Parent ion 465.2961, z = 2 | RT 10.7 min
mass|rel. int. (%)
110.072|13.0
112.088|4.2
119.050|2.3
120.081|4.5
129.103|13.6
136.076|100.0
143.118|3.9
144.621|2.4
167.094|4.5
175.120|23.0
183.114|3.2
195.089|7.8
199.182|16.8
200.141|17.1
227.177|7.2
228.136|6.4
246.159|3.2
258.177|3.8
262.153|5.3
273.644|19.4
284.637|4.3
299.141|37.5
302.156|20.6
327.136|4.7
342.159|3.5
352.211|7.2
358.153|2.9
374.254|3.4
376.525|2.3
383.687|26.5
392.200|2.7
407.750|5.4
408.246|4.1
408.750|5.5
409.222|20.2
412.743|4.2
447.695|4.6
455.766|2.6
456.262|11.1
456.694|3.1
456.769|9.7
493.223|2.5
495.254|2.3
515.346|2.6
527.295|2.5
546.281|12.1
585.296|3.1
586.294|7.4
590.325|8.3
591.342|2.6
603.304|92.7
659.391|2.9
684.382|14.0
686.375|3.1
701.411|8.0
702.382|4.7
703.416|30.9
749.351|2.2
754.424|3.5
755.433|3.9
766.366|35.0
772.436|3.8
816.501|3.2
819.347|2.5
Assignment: LILTDKAR (confident)
PTMs: none | Theoretical neutral mass: 928.5706 Da | Mass error: +7.6 ppm | Share of listed intensity explained: 16% | Backbone bonds with an ion: 6 of 7 | Observed mass: 928.578 Da
Marked peaks:
175.120: y_1
246.159: y_2
374.254: y_3
590.325: y_5
703.416: y_6
352.211: y_6(2+)
816.501: y_7
408.750: y_7(2+)
227.177: b_2
199.182: a_2
112.088: immonium R-NH3

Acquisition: The analysed material came from Acididesulfobacillus acetoxydans. Proteins were subjected to digestion with trypsin. Fragmentation: HCD; instrument: Orbitrap Exploris 480.